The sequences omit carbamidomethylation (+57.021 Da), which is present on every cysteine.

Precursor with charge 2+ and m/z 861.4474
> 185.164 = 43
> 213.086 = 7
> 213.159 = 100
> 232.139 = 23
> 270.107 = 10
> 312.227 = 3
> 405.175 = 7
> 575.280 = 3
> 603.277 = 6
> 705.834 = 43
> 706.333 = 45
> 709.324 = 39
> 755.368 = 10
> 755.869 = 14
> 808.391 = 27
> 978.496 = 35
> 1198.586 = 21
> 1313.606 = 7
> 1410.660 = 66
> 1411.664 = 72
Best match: IVVPDGYGLVSFQDGR
Reliability: 99%
PTMs: none | Theoretical neutral mass: 1720.8784 Da | Matched intensity: 98% | Cleavages seen: 8 of 15 | Precursor neutral mass: 1720.880 Da | Order not fixed by the main ion series: I1-V2, G6-Y7, G8-L9, S11-D14, G15-R16
Fragment matches:
mz,ion
185.164,a2
213.086,internal PD
213.159,b2
232.139,y2
270.107,internal PDG
312.227,b3
603.277,internal PDGYGL
705.834,y13^2+
706.333,y13^2+ 13C
709.324,y6
755.368,y14^2+
755.869,y14^2+ 13C
808.391,y7
978.496,y9
1198.586,y11
1313.606,y12
1410.660,y13
1411.664,y13 13C

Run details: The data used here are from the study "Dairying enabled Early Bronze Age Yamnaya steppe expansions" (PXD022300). Conditions of this sample: organism: Homo sapiens; material: dental calculus (ancient). Protease for the digest: trypsin. The experiment used Q Exactive HF as its mass spectrometer.